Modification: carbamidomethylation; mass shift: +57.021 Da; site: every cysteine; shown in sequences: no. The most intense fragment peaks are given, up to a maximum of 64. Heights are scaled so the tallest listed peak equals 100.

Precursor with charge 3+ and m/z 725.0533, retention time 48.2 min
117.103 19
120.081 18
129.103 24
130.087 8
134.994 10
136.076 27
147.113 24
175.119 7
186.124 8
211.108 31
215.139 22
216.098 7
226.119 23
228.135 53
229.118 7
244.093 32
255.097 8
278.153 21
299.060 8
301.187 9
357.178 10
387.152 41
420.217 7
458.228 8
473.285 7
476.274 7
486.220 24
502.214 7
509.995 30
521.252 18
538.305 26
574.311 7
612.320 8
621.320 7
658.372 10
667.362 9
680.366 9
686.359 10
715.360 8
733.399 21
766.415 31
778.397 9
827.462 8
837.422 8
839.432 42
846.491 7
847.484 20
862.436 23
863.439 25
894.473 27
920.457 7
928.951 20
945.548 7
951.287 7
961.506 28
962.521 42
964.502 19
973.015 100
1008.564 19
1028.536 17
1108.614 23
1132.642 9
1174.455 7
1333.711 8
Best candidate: VQTERPQPQTLQLDFLMK as its M+1 isotope
Est. probability: 0.90
Mods: none; Formula: C96H158N26O29S; Organism: Homo sapiens
Interpreted peaks:
  120.081 Imm-F
  129.103 y1-H2O
  130.087 y1-NH3
  147.113 y1
  211.108 b2-NH3
  215.139 int. TL
  226.119 int. PQ
  228.135 b2
  229.118 int. LD
  278.153 y2
  301.187 a3
  357.178 int. QLD
  420.217 b7^2+
  458.228 b4
  538.305 y4
  667.362 y11^2+
  766.415 y6
  839.432 b7
  894.473 y7
  964.502 y16-NH3^2+
  973.015 y16^2+
  1028.536 y17-NH3^2+
  1108.614 y9
  1333.711 y11

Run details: The origin of the sample is Homo sapiens. Protease used: trypsin. Fragmentation by HCD.